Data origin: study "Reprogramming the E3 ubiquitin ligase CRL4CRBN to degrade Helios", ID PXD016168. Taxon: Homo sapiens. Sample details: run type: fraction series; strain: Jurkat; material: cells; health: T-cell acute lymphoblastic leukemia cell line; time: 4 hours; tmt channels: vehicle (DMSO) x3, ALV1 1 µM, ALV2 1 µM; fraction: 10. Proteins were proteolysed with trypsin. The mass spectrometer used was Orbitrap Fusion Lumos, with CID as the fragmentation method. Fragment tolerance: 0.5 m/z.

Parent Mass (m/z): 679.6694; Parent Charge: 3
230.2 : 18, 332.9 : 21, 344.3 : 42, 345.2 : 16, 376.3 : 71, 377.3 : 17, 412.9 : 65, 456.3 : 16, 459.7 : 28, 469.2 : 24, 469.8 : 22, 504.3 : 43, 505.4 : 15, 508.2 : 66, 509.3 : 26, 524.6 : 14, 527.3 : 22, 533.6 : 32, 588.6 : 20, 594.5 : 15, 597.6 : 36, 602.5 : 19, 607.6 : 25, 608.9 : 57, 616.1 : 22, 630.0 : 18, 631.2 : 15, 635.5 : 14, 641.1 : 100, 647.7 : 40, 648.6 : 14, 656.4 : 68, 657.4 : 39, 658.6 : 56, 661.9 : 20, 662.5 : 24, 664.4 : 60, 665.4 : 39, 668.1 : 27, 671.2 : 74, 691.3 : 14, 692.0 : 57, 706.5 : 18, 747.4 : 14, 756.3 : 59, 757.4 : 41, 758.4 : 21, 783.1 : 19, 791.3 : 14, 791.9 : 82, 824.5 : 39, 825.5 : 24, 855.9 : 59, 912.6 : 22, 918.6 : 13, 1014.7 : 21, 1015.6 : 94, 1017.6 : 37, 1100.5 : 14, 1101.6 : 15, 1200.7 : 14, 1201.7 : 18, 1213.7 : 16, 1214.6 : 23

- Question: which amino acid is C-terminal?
  That is lysine (K).

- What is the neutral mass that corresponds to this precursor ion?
  2035.986 Da, calculated as (m/z − 1.00728) × 3.

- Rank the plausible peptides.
  DVLQAETSQQLC[Carbamidomethyl]C[Carbamidomethyl]QK[TMT6plex]
Reliability: 0.99
Could also be: none

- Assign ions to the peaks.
  y8++: 641.1
y1+: 376.3
b6+: 656.4
y4++: 412.9
y3+: 664.4
y10++: 756.3
y12++: 855.9
y2+: 504.3
y4+: 824.5
y7++: 597.6
b11++: 607.6
y4+ isotope: 825.5
b5+: 527.3
y3++: 332.9
y1+ isotope: 377.3
b11+: 1213.7
b4+: 456.3
y2+ isotope: 505.4
y9++: 691.3
b10+: 1100.5
y11++: 791.3

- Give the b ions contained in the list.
  b4, b5, b6, b10 and b11.

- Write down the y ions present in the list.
  y1, y2, y3, y4, y7, y8, y9, y10, y11 and y12.

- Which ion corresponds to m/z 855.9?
  At m/z 855.9: y12++, corresponding to the last 12 residues (QAETSQQLCCQK), charge 2+.

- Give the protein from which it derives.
  Sorting nexin-6 (SNX6, Q9UNH7), residues 336 to 350.